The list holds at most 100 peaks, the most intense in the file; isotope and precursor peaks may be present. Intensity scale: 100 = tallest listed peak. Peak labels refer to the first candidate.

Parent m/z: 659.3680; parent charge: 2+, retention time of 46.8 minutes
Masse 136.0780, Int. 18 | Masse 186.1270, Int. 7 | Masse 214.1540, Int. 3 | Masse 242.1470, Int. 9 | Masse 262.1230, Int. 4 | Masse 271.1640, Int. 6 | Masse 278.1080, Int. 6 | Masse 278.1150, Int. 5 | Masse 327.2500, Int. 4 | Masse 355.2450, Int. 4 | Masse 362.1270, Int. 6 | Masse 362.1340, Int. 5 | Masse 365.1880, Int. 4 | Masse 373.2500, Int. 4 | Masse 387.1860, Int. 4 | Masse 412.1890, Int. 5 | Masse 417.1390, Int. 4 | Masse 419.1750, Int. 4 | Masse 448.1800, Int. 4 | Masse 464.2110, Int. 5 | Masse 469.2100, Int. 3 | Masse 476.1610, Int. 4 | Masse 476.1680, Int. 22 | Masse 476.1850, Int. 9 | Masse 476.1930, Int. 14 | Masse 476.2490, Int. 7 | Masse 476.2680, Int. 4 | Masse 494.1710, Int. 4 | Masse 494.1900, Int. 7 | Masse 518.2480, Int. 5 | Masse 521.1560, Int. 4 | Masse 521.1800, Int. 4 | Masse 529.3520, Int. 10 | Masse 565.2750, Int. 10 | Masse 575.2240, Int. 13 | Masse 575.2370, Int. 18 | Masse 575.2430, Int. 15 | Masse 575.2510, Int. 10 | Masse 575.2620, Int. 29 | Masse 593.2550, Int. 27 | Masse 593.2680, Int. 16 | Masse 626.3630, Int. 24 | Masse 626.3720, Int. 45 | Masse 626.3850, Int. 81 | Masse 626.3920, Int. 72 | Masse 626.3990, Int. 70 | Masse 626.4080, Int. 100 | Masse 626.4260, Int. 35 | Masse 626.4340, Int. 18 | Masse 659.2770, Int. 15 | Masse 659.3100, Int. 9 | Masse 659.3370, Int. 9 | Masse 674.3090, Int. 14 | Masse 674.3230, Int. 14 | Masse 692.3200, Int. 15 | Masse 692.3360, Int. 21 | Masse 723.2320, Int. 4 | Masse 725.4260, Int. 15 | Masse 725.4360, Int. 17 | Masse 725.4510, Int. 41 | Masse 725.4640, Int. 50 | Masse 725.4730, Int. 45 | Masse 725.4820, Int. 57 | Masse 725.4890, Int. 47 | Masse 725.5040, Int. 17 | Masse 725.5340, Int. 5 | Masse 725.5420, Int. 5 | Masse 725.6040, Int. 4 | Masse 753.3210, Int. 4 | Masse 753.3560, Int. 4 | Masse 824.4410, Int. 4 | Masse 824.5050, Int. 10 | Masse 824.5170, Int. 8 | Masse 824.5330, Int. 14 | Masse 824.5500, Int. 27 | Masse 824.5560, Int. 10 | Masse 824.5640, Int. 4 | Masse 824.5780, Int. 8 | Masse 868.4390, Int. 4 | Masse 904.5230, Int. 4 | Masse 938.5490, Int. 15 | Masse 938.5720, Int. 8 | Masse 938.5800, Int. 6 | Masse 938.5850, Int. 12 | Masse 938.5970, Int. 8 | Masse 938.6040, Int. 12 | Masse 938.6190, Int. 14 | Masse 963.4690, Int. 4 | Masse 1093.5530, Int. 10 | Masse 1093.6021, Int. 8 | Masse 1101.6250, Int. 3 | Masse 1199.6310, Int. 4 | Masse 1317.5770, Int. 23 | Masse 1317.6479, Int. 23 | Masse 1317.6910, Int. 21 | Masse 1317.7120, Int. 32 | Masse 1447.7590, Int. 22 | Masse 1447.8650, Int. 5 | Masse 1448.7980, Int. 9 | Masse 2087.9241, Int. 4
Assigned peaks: 373.2500 = y(3) +VVR, 529.3520 = y(5) +GV, 626.3990 = y(6) +P, 725.4640 = y(7) +V, 824.5330 = y(8) +V, 938.5800 = y(9) +N, 1101.6250 = y(10) +Y, 494.1900 = b(4), 593.2550 = b(5) +V, 692.3200 = b(6) +V, 355.2450 = y(3)-H2O, 362.1340 = b(3)-H2O, 476.1850 = b(4)-H2O, 575.2430 = b(5)-H2O, 674.3090 = b(6)-H2O, 1317.7120 = precursor, 136.0780 = imm. Y
Match: ESYNVVPGVVVR [0.90]
Mods: none; Formula: C59H96N16O18; Calculated mass: 1316.7089 Da; Matched intensity: 20%; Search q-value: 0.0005; Observed mass: 1316.721 Da

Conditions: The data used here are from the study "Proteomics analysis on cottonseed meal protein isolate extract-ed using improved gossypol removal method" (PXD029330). This sample is of Gossypium hirsutum origin. The study developed an alkaline extraction with an acidified ethanol gossypol-removal step to make a cottonseed meal protein isolate fit for human food. Label-free shotgun proteomics compared the isolate before and after gossypol removal, with three biological replicates each. Digestibility fractions from an in vitro pepsin and trypsin/chymotrypsin assay were also profiled. The sample: material: cottonseed meal protein isolate; treatment: gossypol removal (phosphoric acid in ethanol). The digesting enzyme was trypsin. The mass spectrometer used for acquisition was TripleTOF 6600.